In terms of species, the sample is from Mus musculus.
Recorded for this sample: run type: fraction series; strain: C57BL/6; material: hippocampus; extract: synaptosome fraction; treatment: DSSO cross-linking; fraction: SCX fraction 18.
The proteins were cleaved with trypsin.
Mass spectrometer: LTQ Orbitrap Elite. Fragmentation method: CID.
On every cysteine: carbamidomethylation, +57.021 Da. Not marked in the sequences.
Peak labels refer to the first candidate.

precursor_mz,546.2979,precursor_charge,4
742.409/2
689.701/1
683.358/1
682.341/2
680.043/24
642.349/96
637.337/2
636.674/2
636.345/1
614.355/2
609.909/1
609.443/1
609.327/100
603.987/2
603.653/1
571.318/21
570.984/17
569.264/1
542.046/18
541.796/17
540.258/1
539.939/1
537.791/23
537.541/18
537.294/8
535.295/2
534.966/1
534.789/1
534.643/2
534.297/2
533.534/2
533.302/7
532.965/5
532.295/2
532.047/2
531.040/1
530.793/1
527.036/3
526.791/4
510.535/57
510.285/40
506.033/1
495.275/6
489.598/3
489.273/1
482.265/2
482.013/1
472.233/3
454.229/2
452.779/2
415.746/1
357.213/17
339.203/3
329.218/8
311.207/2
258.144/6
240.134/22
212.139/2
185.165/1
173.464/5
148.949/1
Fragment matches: 415.746: y7^2+; 614.355: y10^2+ +HFL; 742.409: y12^2+ +QQ; 495.275: y12^3+; 532.965: y13^3+ +I; 570.984: y14^3+ +N; 609.327: y15^3+ +D; 642.349: y16^3+ +V; 482.013: y16^4+; 680.043: y17^3+ +L; 510.285: y17^4+; 258.144: b3 +GSL; 357.213: b4 +V; 240.134: b3-18; 339.203: b4-18; 454.229: b5-18; 682.341: b7-17; 329.218: a4; 541.796: parent-18^4+; 542.046: parent-17^4+; 482.265: y16^4+ isotope; 510.535: y17^4+ isotope; 533.302: y13^3+ isotope; 571.318: y14^3+ isotope
Best candidate: GSLVDNIQQHFLLSDRLAR
Posterior probability: 0.90
Close rivals: n/a
Modified residues: none | Formula: C95H156N30O29 | Theoretical neutral mass: 2181.1654 Da | Cleavages seen: 8 of 18 | Protein: Acidic fibroblast growth factor intracellular-binding protein (Fibp, Q9JI19) | Species: Mus musculus